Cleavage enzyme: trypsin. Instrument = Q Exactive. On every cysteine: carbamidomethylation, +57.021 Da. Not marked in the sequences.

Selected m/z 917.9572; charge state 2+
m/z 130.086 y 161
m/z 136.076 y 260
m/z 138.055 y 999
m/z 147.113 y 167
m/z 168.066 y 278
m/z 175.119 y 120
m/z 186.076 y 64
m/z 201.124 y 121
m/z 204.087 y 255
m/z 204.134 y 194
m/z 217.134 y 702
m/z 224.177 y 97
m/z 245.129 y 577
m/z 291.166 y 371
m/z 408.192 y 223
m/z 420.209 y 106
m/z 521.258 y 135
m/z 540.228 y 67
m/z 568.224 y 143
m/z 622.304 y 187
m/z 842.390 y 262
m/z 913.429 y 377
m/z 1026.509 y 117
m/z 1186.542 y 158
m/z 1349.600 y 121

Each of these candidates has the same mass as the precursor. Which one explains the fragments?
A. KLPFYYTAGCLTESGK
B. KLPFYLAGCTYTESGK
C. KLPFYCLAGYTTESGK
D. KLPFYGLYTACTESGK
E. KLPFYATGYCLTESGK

Answer: C
Counting the matched b and y ions gives 7 for A, 7 for B, 11 for C, 7 for D and 7 for E.

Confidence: high
Peak identities:
  147.11 y1
  204.13 y2
  291.17 y3
  420.21 y4
  521.26 y5
  622.30 y6
  842.39 y8
  913.43 y9
  1026.51 y10
  1186.54 y11
  1349.60 y12
  130.09 y1-NH3
  224.18 b2-H2O
  217.13 internal PF-CO
  245.13 internal PF
  408.19 internal PFY
  568.22 internal PFYC
  136.08 imm(Y)